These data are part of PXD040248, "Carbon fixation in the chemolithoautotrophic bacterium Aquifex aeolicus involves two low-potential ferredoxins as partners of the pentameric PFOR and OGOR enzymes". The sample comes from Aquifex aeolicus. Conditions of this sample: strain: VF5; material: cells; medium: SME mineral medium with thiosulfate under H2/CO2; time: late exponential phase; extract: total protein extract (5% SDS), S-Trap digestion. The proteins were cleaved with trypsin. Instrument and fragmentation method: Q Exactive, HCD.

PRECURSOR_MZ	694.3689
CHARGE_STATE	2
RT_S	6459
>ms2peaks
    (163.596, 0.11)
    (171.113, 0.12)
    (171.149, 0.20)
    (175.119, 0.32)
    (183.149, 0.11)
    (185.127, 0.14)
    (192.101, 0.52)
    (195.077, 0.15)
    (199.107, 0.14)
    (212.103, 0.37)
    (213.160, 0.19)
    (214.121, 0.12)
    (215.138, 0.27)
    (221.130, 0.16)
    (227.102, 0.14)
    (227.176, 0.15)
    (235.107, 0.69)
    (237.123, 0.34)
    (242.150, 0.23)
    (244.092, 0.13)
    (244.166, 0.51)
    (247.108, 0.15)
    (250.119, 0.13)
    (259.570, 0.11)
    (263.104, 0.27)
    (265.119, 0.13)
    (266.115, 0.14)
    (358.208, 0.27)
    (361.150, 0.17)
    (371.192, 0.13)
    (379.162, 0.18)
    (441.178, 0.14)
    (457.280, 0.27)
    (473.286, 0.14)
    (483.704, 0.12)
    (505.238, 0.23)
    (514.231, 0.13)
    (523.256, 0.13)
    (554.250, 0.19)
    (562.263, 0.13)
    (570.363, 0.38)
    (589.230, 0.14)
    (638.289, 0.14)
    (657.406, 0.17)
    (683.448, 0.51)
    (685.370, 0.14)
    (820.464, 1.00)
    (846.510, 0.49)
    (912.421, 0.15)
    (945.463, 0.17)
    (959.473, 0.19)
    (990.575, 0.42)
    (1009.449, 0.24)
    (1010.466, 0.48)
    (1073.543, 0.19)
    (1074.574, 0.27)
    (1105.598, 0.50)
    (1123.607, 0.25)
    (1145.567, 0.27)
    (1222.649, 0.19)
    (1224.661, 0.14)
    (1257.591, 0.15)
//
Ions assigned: a_2 237.123; y_2 244.166; b_2-H2O 247.108; b_2 265.119; y_3 358.208; b_3-H2O 361.150; b_3 379.162; internal NYY 441.178; y_4 457.280; y_5 570.363; y_6 683.448; prec-H2O++ 685.370; y_7 846.510; y_9 1123.607; y_10 1224.661
Matches:
#1 YTNYYLIVNPK - 99%
Molecular formula: C67H98N14O18
Precursor error: +3.5 ppm
Share of listed intensity explained: 27%
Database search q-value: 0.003
Taxon: Aquifex aeolicus
Observed mass: 1386.723 Da
Peptide ends: one end was not made by the enzyme
Residues the ladder does not order: P10-K11